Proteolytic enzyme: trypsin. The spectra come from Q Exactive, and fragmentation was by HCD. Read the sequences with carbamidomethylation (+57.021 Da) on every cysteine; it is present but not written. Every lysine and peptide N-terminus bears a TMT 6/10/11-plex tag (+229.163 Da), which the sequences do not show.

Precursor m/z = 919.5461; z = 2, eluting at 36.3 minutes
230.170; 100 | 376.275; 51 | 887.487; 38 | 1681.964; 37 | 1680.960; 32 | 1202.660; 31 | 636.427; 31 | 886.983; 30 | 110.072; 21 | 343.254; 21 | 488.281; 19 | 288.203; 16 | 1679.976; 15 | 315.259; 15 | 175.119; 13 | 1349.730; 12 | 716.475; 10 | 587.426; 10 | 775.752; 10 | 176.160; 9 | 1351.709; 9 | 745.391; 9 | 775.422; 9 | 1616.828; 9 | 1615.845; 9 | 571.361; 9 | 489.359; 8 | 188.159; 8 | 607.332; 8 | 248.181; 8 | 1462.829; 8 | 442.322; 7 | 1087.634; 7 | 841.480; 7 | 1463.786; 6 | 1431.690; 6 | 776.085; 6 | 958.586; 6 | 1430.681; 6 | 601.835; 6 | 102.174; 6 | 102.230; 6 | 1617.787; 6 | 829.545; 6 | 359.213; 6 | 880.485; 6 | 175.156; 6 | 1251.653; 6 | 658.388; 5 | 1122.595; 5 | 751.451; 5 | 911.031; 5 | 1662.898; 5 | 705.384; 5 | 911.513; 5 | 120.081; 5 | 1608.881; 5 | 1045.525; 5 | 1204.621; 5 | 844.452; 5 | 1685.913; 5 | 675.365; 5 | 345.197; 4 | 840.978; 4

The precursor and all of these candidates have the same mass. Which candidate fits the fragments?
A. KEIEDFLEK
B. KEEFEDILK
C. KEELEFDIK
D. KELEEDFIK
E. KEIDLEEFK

D
Count the b and y ions that match: 8 for A, 8 for B, 12 for C, 16 for D and 7 for E.

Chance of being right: 99%
Assigned peaks: {"376.275": "y1", "489.359": "y2", "636.427": "y3", "751.451": "y4", "880.485": "y5", "1251.653": "y8", "587.426": "b1", "716.475": "b2", "829.545": "b3", "958.586": "b4", "1087.634": "b5", "1202.660": "b6", "601.835": "b6 2+", "1349.730": "b7", "675.365": "b7 2+", "1462.829": "b8", "911.031": "precursor-NH3 2+", "120.081": "immonium F", "230.170": "intact tag"}